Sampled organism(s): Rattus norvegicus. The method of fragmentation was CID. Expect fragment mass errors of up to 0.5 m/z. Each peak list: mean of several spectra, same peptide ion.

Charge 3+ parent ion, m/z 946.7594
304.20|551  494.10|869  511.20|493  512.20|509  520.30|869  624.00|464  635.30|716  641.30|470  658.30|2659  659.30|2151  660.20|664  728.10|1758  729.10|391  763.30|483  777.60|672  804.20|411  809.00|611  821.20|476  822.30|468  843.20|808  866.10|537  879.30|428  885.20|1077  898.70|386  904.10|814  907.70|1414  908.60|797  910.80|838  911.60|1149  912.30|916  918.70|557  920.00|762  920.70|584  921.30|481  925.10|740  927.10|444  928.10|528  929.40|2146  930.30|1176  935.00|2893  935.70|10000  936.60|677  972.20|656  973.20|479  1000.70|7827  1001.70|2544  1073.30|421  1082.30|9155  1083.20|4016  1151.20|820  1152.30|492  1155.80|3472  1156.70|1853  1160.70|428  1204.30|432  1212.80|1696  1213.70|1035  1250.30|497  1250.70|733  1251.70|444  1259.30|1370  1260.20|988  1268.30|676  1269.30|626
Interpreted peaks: 1082.30 = y18^2+, 1000.70 = y17^2+, 1155.80 = y19^2+, 658.30 = b7-H2O, 728.10 = y12^2+, 1212.80 = y20^2+, 907.70 = y15^2+, 1259.30 = b23-H2O^2+, 520.30 = y4, 1151.20 = b21-H2O^2+, 904.10 = y24^3+, 843.20 = y14^2+, 635.30 = y5, 777.60 = y13^2+, 972.20 = y16^2+, 304.20 = y2, 512.20 = b6-NH3, 511.20 = b6-H2O, 763.30 = y6, 624.00 = y10^2+
Best candidate: EGGGNNFYGEEMVHALEQLKDSEER [0.99]
PTMs: none
Chemical formula: C119H180N34O45S
Monoisotopic mass: 2837.2563 Da
Explained intensity: 43%
Source protein: Glutathione synthetase (Gss, P46413)
Protein positions: 368-392